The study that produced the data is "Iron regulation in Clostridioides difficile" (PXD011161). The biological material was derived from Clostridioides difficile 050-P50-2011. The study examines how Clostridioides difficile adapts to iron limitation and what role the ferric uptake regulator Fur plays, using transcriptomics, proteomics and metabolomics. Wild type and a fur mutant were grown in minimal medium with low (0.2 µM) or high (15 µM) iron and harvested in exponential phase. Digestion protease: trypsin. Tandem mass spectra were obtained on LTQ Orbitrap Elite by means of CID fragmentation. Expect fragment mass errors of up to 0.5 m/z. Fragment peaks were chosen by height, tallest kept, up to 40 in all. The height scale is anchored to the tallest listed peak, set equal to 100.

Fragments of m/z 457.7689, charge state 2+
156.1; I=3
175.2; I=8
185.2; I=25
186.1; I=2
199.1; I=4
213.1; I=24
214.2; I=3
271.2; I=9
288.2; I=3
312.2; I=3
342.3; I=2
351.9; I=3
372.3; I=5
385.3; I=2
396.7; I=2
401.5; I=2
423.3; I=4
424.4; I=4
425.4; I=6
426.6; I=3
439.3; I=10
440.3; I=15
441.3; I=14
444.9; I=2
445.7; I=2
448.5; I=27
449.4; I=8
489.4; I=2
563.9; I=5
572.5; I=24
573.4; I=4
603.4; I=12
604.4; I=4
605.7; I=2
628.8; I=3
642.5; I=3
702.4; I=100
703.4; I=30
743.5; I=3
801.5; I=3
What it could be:
* LVVNDINK, probability 95%
Modified residues: none
Formula: C40H71N11O13
Theoretical neutral mass: 913.5233 Da
Share of listed intensity explained: 53%
Backbone bonds with an ion: 4 of 7
Assigned peaks: a2 185.2; b2 213.1; b3 312.2; y6^2 351.9; y7^2 401.5; y4 489.4; y5 603.4; y5+i 604.4; y6 702.4; y6+i 703.4; y7 801.5